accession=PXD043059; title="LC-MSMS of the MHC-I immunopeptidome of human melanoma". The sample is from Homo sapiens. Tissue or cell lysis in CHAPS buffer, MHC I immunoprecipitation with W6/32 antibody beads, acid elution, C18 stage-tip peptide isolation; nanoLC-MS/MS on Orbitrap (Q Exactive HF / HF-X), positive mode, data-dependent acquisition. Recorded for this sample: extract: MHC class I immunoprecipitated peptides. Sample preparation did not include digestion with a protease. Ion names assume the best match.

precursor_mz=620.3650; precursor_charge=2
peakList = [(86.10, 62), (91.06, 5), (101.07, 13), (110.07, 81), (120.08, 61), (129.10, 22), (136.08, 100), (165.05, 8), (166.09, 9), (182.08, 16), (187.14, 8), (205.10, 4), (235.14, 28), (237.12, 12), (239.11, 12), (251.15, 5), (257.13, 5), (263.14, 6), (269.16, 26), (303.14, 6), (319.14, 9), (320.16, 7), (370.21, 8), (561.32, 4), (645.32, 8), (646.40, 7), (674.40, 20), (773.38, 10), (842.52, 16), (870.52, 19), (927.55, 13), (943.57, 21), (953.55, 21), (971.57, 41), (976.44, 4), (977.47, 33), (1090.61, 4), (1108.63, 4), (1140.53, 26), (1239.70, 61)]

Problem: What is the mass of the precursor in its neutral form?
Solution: By the relation M = (m/z − 1.00728) × 2, M is 1238.715 Da.

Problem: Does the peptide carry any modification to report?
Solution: No modifications to list.

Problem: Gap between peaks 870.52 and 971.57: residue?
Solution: With a residue mass of 101.05, threonine (T) matches the gap of 101.05.

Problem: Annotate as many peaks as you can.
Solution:
mz,ion
269.16,y2
370.21,y3
561.32,b4
674.40,b5
870.52,b7
971.57,b8
1108.63,b9
251.15,y2-H2O
303.14,b2-NH3
953.55,b8-H2O
1090.61,b9-H2O
646.40,a5
943.57,a8
239.11,internal TH
86.10,imm(L/I)
101.07,imm(Q)
110.07,imm(H)
136.08,imm(Y)

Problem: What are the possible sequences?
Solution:
* RYIQLPVTHL, 0.99
Probably mixed in: VYGFQWRHF/2 at m/z 620.31, with y1 166.09, b2 263.14, b3 320.16, y4 645.32, y7 977.47, y8 1140.53